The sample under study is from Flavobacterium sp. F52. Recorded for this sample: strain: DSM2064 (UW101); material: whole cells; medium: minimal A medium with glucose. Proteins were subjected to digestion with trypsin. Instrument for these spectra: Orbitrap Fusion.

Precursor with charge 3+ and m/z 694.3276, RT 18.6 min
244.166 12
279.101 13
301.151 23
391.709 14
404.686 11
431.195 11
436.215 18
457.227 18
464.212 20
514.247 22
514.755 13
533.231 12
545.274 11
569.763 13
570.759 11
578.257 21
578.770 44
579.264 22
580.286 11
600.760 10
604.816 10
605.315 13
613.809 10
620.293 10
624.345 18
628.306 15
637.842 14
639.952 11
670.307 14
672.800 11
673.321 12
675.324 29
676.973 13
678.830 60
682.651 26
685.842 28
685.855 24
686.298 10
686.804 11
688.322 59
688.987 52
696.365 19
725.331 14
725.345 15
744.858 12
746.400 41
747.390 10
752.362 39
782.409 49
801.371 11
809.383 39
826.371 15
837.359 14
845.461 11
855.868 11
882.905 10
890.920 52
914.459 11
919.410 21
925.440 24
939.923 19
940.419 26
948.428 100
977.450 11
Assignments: 948.428 y16++; 678.830 y12++; 688.322 precursor-H2O+++; 890.920 y15++; 782.409 y7; 578.770 y10++; 809.383 y14++; 752.362 y13++; 675.324 y17+++; 940.419 y16-NH3++ 13C; 925.440 b8; 301.151 b3; 514.247 y9++; 578.257 b5; 919.410 b16++; 464.212 b4; 939.923 y16-NH3++; 624.345 y5; 457.227 y8++; 436.215 a4; 628.306 y11++; 826.371 b7; 391.709 y7++; 670.307 y12-NH3++; 725.331 b6; 569.763 y10-H2O++; 244.166 y2; 404.686 b7-H2O++
Potential peptides:
#1 GKDYNFTVENMSAHDKPK (prob. 98%)
PTMs: none
Molecular formula: C90H137N25O30S
Precursor mass error: -3.6 ppm
Explained intensity: 60%
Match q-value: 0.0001
Order taken from the database: S12-A13, H14-K16, P17-K18